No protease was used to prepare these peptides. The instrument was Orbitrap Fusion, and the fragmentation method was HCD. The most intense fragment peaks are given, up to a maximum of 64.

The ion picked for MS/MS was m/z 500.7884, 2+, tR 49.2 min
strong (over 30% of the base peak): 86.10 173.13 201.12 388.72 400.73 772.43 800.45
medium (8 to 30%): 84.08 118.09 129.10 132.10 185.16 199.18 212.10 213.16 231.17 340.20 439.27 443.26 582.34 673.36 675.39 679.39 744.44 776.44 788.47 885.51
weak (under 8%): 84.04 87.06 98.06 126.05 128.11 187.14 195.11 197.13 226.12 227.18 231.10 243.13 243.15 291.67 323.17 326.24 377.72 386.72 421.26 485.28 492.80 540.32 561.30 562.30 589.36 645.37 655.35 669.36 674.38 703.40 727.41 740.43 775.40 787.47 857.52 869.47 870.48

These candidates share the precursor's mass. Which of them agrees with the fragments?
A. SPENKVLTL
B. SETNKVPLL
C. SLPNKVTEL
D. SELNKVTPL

Answer: C, SLPNKVTEL. Matching the b and y ions to the spectrum gives 3 for A, 2 for B, 9 for C and 4 for D.

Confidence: 90%
Runners-up: VTPNKTEVL 10%
Peak assignments, taking the likeliest candidate: y1 at 132.10, y5 at 589.36, y6 at 703.40, y7 at 800.45, y7++ at 400.73, b2 at 201.12, b5 at 540.32, b7 at 740.43, b8 at 869.47, y2-H2O at 243.13, a2 at 173.13, int PN at 212.10, int TE at 231.10, int NK at 243.15, int PNK at 340.20, int PNKV at 439.27, int NKVT at 443.26, int PNKVTE at 669.36, imm E-H2O at 84.04, imm K-NH3 at 84.08, imm L/I at 86.10, imm N at 87.06